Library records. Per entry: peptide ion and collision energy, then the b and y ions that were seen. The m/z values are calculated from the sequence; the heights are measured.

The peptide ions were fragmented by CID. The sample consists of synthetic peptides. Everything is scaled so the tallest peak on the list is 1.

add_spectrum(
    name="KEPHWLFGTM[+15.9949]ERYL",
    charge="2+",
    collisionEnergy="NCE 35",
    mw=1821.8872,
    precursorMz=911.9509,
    data={258.145: (0.01, "b2"), 295.165: (0.01, "y2"), 355.198: (0.02, "b3"), 443.210: (0.02, "y7++"), 451.266: (0.06, "y3"), 492.257: (0.05, "b4"), 498.259: (0.01, "b8++"), 573.287: (0.01, "y9++"), 580.309: (0.07, "y4"), 622.300: (0.03, "b10++"), 666.326: (0.05, "y10++"), 678.336: (0.14, "b5"), 727.344: (0.05, "y5"), 734.856: (0.23, "y11++"), 783.382: (1.00, "y12++"), 791.420: (0.12, "b6"), 828.392: (0.17, "y6"), 846.404: (0.46, "b13++"), 847.903: (0.32, "y13++"), 885.413: (0.29, "y7"), 938.488: (0.09, "b7"), 995.510: (0.02, "b8"), 1032.482: (0.27, "y8"), 1096.557: (0.02, "b9"), 1145.566: (0.28, "y9"), 1243.593: (0.01, "b10"), 1331.645: (0.20, "y10"), 1372.635: (0.03, "b11"), 1468.704: (0.03, "y11"), 1528.737: (0.04, "b12"), 1565.757: (0.14, "y12"), 1691.800: (0.01, "b13"), 1694.800: (0.01, "y13")}
)

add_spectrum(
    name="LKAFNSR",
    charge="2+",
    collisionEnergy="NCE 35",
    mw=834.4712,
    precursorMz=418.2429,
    data={175.119: (0.04, "y1"), 242.186: (0.20, "b2"), 262.135: (0.01, "y4++"), 262.151: (0.01, "y2"), 313.223: (0.04, "b3"), 331.187: (0.01, "b6++"), 361.701: (0.24, "y6++"), 376.194: (0.04, "y3"), 460.292: (0.01, "b4"), 523.262: (0.16, "y4"), 574.335: (0.01, "b5"), 594.299: (1.00, "y5"), 661.367: (0.02, "b6"), 722.394: (0.01, "y6")}
)

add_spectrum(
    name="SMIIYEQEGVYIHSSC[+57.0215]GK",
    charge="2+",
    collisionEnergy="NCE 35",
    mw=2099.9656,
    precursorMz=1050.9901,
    data={332.164: (0.06, "b3"), 364.165: (0.05, "y3"), 445.248: (0.07, "b4"), 451.197: (0.10, "y4"), 538.229: (0.29, "y5"), 608.311: (0.06, "b5"), 675.288: (0.63, "y6"), 682.817: (0.01, "y12++"), 737.354: (0.07, "b6"), 747.338: (0.05, "y13++"), 788.372: (0.41, "y7"), 828.870: (0.28, "y14++"), 865.412: (0.08, "b7"), 869.411: (0.02, "b15++"), 885.412: (0.30, "y15++"), 941.954: (0.27, "y16++"), 949.427: (0.03, "b16++"), 951.435: (1.00, "y8"), 994.455: (0.19, "b8"), 1007.474: (0.19, "y17++"), 1050.504: (0.01, "y9"), 1107.525: (0.72, "y10"), 1150.545: (0.20, "b10"), 1236.568: (0.34, "y11"), 1313.608: (0.14, "b11"), 1364.626: (0.23, "y12"), 1426.692: (0.10, "b12"), 1493.669: (0.26, "y13"), 1563.751: (0.27, "b13"), 1650.783: (0.10, "b14"), 1656.732: (0.31, "y14"), 1737.815: (0.02, "b15"), 1769.816: (0.04, "y15"), 1897.846: (0.04, "b16")}
)

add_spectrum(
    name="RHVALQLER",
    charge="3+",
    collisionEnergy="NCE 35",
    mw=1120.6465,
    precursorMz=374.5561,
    data={147.587: (0.02, "b2++"), 175.119: (0.11, "y1"), 197.121: (0.22, "b3++"), 209.126: (0.04, "y3++"), 232.640: (0.54, "b4++"), 273.156: (0.08, "y4++"), 289.182: (0.38, "b5++"), 294.167: (0.31, "b2"), 304.162: (0.25, "y2"), 329.698: (0.31, "y5++"), 353.211: (1.00, "b6++"), 365.216: (0.06, "y6++"), 393.236: (0.29, "b3"), 409.753: (0.14, "b7++"), 414.751: (0.05, "y7++"), 417.246: (0.93, "y3"), 464.273: (0.86, "b4"), 474.275: (0.04, "b8++"), 483.280: (0.01, "y8++"), 545.304: (0.72, "y4"), 577.357: (0.28, "b5"), 658.388: (0.32, "y5"), 705.415: (0.06, "b6"), 729.425: (0.08, "y6"), 818.500: (0.01, "b7"), 828.494: (0.01, "y7")}
)

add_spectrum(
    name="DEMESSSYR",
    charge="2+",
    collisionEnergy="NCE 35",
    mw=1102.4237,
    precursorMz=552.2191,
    data={175.119: (0.20, "y1"), 245.077: (0.59, "b2"), 300.143: (0.03, "y5++"), 338.182: (0.22, "y2"), 364.664: (0.03, "y6++"), 376.117: (0.25, "b3"), 425.214: (0.26, "y3"), 430.184: (0.34, "y7++"), 494.706: (1.00, "y8++"), 505.160: (0.52, "b4"), 512.246: (0.49, "y4"), 592.192: (0.17, "b5"), 599.278: (0.95, "y5"), 679.224: (0.10, "b6"), 728.321: (0.80, "y6"), 766.256: (0.04, "b7"), 859.361: (0.90, "y7"), 929.319: (0.16, "b8"), 988.404: (0.01, "y8")}
)

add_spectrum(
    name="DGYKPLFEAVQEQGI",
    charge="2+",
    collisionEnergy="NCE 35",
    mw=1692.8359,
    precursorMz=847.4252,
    data={317.182: (0.06, "y3"), 336.119: (0.04, "b3"), 411.213: (0.02, "b7++"), 446.225: (0.07, "y4"), 464.214: (0.05, "b4"), 511.253: (0.07, "b9++"), 560.787: (0.05, "b10++"), 561.267: (0.02, "b5"), 574.283: (0.29, "y5"), 624.817: (0.04, "b11++"), 673.352: (0.13, "y6"), 674.351: (0.21, "b6"), 679.869: (0.11, "y12++"), 689.338: (0.24, "b12++"), 744.389: (0.22, "y7"), 753.367: (0.25, "b13++"), 761.401: (0.06, "y13++"), 781.878: (0.50, "b14++"), 789.912: (0.03, "y14++"), 821.419: (0.31, "b7"), 873.431: (0.14, "y8"), 950.462: (0.38, "b8"), 1020.500: (0.16, "y9"), 1021.499: (0.39, "b9"), 1120.567: (1.00, "b10"), 1133.584: (0.02, "y10"), 1230.636: (0.39, "y11"), 1248.626: (0.43, "b11"), 1358.731: (0.03, "y12"), 1377.668: (0.27, "b12"), 1505.727: (0.01, "b13"), 1562.749: (0.01, "b14"), 1578.816: (0.01, "y14")}
)

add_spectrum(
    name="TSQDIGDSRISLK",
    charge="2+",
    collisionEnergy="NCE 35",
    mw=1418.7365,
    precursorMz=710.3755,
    data={260.197: (0.04, "y2"), 317.146: (0.03, "b3"), 347.229: (0.08, "y3"), 352.227: (0.03, "y6++"), 409.740: (0.01, "y7++"), 432.173: (0.38, "b4"), 438.251: (0.02, "y8++"), 460.313: (0.08, "y4"), 494.793: (0.30, "y9++"), 537.265: (0.01, "b10++"), 545.257: (0.11, "b5"), 552.306: (0.07, "y10++"), 580.781: (0.01, "b11++"), 602.278: (0.04, "b6"), 616.336: (0.36, "y11++"), 616.414: (0.36, "y5"), 637.323: (0.04, "b12++"), 659.852: (0.23, "y12++"), 703.446: (0.88, "y6"), 717.305: (0.02, "b7"), 804.337: (0.01, "b8"), 818.473: (0.15, "y7"), 875.495: (1.00, "y8"), 960.438: (0.11, "b9"), 988.579: (0.66, "y9"), 1073.522: (0.12, "b10"), 1103.605: (0.24, "y10"), 1160.554: (0.13, "b11"), 1231.664: (0.03, "y11"), 1273.638: (0.29, "b12"), 1318.696: (0.01, "y12")}
)

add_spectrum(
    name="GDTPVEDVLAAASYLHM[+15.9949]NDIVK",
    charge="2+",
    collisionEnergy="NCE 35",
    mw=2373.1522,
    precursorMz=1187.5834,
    data={359.265: (0.01, "y3"), 470.225: (0.04, "b5"), 474.292: (0.03, "y4"), 588.335: (0.08, "y5"), 599.267: (0.04, "b6"), 714.294: (0.06, "b7"), 724.864: (0.08, "y13++"), 735.371: (0.10, "y6"), 781.406: (0.02, "y14++"), 813.362: (0.18, "b8"), 830.940: (0.12, "y15++"), 872.429: (0.36, "y7"), 888.453: (0.01, "y16++"), 926.447: (0.17, "b9"), 950.941: (0.03, "b18++"), 952.975: (0.10, "y17++"), 985.514: (0.33, "y8"), 997.484: (0.25, "b10"), 1002.509: (0.05, "y18++"), 1008.454: (0.11, "b19++"), 1051.035: (0.24, "y19++"), 1064.996: (0.04, "b20++"), 1068.521: (0.33, "b11"), 1101.559: (1.00, "y20++"), 1114.531: (0.13, "b21++"), 1139.558: (0.28, "b12"), 1148.577: (0.27, "y9"), 1159.073: (0.03, "y21++"), 1226.590: (0.09, "b13"), 1235.609: (0.55, "y10"), 1306.646: (0.51, "y11"), 1377.683: (0.67, "y12"), 1389.653: (0.01, "b14"), 1448.720: (0.58, "y13"), 1502.737: (0.07, "b15"), 1561.804: (0.35, "y14"), 1639.796: (0.16, "b16"), 1660.873: (0.27, "y15"), 1775.900: (0.11, "y16"), 1786.832: (0.03, "b17"), 1900.875: (0.03, "b18"), 1904.942: (0.05, "y17")}
)

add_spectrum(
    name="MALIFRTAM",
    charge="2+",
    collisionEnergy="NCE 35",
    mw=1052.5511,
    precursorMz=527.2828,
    data={150.058: (0.02, "y1"), 203.085: (0.18, "b2"), 221.095: (0.02, "y2"), 313.160: (0.03, "y5++"), 316.169: (0.51, "b3"), 322.143: (0.04, "y3"), 366.715: (0.01, "b6++"), 369.702: (0.02, "y6++"), 417.239: (0.04, "b7++"), 426.244: (0.18, "y7++"), 429.253: (0.34, "b4"), 452.757: (0.29, "b8++"), 461.763: (0.03, "y8++"), 478.244: (0.16, "y4"), 576.321: (0.05, "b5"), 625.313: (1.00, "y5"), 732.423: (0.09, "b6"), 738.397: (0.48, "y6"), 833.470: (0.07, "b7"), 851.481: (0.34, "y7"), 904.507: (0.30, "b8"), 922.518: (0.06, "y8")}
)

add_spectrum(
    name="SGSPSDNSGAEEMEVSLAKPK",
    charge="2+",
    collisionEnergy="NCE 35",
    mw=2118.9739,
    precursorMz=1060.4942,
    data={329.146: (0.02, "b4"), 372.261: (0.21, "y3"), 416.178: (0.02, "b5"), 443.298: (0.19, "y4"), 531.205: (0.15, "b6"), 556.382: (0.16, "y5"), 566.308: (0.01, "y10++"), 643.414: (0.80, "y6"), 645.247: (0.08, "b7"), 666.347: (0.01, "y12++"), 694.858: (0.01, "y13++"), 732.279: (0.07, "b8"), 738.374: (0.05, "y14++"), 742.482: (0.51, "y7"), 789.301: (0.04, "b9"), 795.396: (0.63, "y15++"), 860.338: (0.09, "b10"), 871.525: (0.49, "y8"), 987.441: (0.09, "b20++"), 988.467: (0.56, "y19++"), 989.381: (0.62, "b11"), 1002.565: (0.71, "y9"), 1016.978: (0.10, "y20++"), 1118.423: (0.13, "b12"), 1131.608: (0.79, "y10"), 1249.464: (0.11, "b13"), 1260.650: (0.79, "y11"), 1331.688: (0.31, "y12"), 1378.506: (0.21, "b14"), 1388.709: (1.00, "y13"), 1475.741: (0.67, "y14"), 1477.575: (0.38, "b15"), 1564.607: (0.10, "b16"), 1589.784: (0.84, "y15"), 1677.691: (0.14, "b17"), 1704.811: (0.12, "y16"), 1748.728: (0.32, "b18"), 1791.843: (0.09, "y17"), 1876.823: (0.37, "b19"), 1888.896: (0.04, "y18"), 1973.876: (0.02, "b20")}
)